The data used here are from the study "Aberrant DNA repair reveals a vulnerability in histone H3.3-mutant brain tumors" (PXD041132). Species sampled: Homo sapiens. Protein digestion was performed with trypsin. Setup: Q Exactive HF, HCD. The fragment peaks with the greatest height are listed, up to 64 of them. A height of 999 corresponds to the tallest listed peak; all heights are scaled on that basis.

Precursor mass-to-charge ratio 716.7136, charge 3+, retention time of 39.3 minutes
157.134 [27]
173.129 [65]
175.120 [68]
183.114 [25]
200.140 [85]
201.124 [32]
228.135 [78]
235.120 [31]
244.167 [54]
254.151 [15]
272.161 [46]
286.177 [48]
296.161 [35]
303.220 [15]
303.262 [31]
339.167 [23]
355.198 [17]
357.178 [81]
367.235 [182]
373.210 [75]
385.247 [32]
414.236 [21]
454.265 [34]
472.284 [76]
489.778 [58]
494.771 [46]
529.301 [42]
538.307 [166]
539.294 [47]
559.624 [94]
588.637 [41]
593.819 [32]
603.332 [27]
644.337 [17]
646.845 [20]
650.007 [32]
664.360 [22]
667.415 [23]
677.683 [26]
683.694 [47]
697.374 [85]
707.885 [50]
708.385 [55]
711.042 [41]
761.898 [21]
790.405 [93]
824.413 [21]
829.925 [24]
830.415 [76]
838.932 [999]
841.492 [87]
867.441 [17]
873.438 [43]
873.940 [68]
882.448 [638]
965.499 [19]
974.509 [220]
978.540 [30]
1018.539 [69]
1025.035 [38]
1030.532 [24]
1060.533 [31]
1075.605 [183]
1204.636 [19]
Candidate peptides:
  VTK(prop)SPGETSKPRPFAGGGYR: high
Modifications: propionylation on K3 | Elemental formula: C95H150N28O29 | Theoretical neutral mass: 2147.1124 Da | Intensity explained: 69% | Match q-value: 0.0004 | Protein: NSFL1 cofactor p47 (NSFL1C, Q9UNZ2) | Precursor neutral mass: 2147.119 Da
Matched peaks:
a2+	173.129
y1+	175.120
b2-H2O+	183.114
b2+	201.124
int(K(prop)S-CO)	244.167
int(K(prop)S-H2O)	254.151
int(K(prop)S)	272.161
int(TK(prop))	286.177
int(TK(prop)S-H2O)	355.198
b3-H2O+	367.235
int(TK(prop)S)	373.210
b3+	385.247
int(TSKP)	414.236
b4-H2O+	454.265
b4+	472.284
y17+++	588.637
y11++	603.332
y12++	646.845
y18+++	650.007
y19+++	683.694
y13++	697.374
prec-NH3+++	711.042
y14++	761.898
y15++	790.405
y8+	824.413
y16-H2O++	829.925
y16-NH3++	830.415
y16++	838.932
y17-H2O++	873.438
y17-NH3++	873.940
y17++	882.448
y18-H2O++	965.499
y18++	974.509
y19++	1025.035
y10-NH3+	1060.533